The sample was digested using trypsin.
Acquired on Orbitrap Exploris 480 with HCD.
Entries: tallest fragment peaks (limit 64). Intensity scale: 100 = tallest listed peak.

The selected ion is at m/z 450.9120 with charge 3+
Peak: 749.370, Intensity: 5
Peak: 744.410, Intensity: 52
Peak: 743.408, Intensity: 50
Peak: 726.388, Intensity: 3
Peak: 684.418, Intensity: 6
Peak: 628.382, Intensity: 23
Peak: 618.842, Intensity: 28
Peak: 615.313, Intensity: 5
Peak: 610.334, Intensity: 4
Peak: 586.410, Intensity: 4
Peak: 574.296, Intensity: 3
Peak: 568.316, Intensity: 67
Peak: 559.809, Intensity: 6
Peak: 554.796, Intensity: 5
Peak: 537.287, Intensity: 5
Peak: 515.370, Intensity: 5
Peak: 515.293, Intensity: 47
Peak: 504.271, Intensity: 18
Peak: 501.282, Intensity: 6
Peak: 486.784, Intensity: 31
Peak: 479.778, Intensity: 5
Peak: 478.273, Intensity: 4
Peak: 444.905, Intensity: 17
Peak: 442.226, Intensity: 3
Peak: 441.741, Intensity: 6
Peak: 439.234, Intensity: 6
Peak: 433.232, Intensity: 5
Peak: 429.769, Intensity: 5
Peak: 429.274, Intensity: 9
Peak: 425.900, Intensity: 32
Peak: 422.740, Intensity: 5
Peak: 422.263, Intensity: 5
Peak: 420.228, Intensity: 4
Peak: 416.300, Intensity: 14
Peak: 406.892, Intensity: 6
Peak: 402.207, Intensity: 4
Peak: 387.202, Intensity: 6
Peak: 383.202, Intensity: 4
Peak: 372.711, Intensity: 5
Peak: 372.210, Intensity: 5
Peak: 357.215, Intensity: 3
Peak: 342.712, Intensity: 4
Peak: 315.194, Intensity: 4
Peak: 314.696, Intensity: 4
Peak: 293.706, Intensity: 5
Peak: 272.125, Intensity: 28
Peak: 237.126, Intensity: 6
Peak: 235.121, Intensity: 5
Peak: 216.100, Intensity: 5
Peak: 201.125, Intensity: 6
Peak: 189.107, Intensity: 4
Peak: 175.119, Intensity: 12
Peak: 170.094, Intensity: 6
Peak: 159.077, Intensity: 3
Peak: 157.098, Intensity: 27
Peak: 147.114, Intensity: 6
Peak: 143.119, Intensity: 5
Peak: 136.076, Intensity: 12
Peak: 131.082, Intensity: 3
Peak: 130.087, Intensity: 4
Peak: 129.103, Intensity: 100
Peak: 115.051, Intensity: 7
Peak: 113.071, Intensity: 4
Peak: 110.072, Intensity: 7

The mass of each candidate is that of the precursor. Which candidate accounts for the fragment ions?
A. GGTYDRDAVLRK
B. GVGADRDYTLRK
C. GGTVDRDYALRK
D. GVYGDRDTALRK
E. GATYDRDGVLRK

Option A. Compare the matched b and y ions: 11 for A, 3 for B, 6 for C, 3 for D and 5 for E.

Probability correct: 99%
What each peak is: 147.114 y1 +K, 416.300 y3 +LR, 515.370 y4 +V, 586.410 y5 +A, 293.706 y5++, 429.274 y7++ +RD, 486.784 y8++ +D, 568.316 y9++ +Y, 618.842 y10++ +T, 115.051 b2 +GG, 216.100 b3 +T, 129.103 y1-H2O, 130.087 y1-NH3, 684.418 y6-NH3, 342.712 y6-NH3++, 478.273 y8-NH3++, 559.809 y9-NH3++, 610.334 y10-NH3++, 444.905 precursor-H2O+++, 136.076 immonium Y